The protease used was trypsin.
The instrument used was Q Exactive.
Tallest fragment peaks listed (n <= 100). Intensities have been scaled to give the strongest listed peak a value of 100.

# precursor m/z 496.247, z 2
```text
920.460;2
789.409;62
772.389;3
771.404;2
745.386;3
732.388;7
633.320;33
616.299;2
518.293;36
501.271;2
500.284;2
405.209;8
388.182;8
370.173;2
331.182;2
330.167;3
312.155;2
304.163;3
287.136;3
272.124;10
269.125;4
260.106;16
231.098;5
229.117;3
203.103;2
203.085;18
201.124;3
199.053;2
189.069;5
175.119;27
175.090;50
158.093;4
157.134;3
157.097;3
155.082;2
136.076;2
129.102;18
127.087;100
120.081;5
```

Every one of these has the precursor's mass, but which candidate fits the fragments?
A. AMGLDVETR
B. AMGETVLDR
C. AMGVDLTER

Answer: C

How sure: secure, 99%
Labelled peaks: 129.102 (GV-CO internal); 157.097 (GV internal); 158.093 (y1-NH3); 175.090 (a2); 175.119 (y1); 189.069 (MG internal); 201.124 (DL-CO internal); 203.085 (b2); 203.103 (TE-CO internal); 229.117 (DL internal); 231.098 (TE internal); 260.106 (b3); 272.124 (GVD internal); 287.136 (y2-NH3); 304.163 (y2); 312.155 (DLT-H2O internal); 330.167 (DLT internal); 388.182 (y3-NH3); 405.209 (y3); 500.284 (y4-H2O); 501.271 (y4-NH3); 518.293 (y4); 616.299 (y5-NH3); 633.320 (y5); 732.388 (y6); 771.404 (y7-H2O); 772.389 (y7-NH3); 789.409 (y7)